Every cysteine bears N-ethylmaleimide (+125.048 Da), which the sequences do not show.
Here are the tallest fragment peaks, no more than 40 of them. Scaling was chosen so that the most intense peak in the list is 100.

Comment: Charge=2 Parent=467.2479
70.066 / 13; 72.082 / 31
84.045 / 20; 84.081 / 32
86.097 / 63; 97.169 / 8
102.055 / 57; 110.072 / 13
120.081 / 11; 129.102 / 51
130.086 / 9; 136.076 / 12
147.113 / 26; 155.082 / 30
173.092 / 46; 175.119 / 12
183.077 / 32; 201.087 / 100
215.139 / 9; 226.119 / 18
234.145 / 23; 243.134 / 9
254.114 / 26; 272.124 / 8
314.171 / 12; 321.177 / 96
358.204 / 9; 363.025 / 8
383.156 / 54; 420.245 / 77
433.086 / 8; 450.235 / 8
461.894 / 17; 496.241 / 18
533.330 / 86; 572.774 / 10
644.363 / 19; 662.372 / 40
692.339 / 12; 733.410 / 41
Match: EAAELVSSK
Probability: 99%
Not ruled out: none close
Formula: C39H68N10O16
Precursor mass error: -0.2 ppm
Source protein: DNA polymerase delta catalytic subunit (PolD1, P54358)
Position in protein: 766-774
Measured neutral mass: 932.481 Da
Order not fixed by the main ion series: E1-A2
Fragment assignments: b2 at 201.087 | y3 at 321.177 | y5 at 533.330 | y4 at 420.245 | L/I immonium at 86.097 | a1 at 102.055 | b4-H2O at 383.156 | y1-H2O at 129.102 | a2 at 173.092 | y7 at 733.410 | y6 at 662.372 | K-NH3 immonium at 84.081 | b2-H2O at 183.077 | V immonium at 72.082 | b3-H2O at 254.114 | y1 at 147.113 | y2 at 234.145 | E-H2O immonium at 84.045 | y6-H2O at 644.363 | b5-H2O at 496.241 | int. AEL at 314.171 | int. EL at 243.134 | y1-NH3 at 130.086 | y7-H2O²⁺ at 358.204 | int. EL-CO at 215.139 | b3 at 272.124

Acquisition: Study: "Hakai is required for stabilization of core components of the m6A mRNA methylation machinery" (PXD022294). The specimen is from Drosophila melanogaster. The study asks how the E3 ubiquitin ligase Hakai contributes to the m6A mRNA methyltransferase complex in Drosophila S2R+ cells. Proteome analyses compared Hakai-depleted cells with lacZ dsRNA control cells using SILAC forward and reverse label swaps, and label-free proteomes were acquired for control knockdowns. The sample: strain: S2R+; material: cells; genotype: control knockdown (lacZ dsRNA). Enzyme: trypsin. Instrument: Q Exactive Plus, HCD.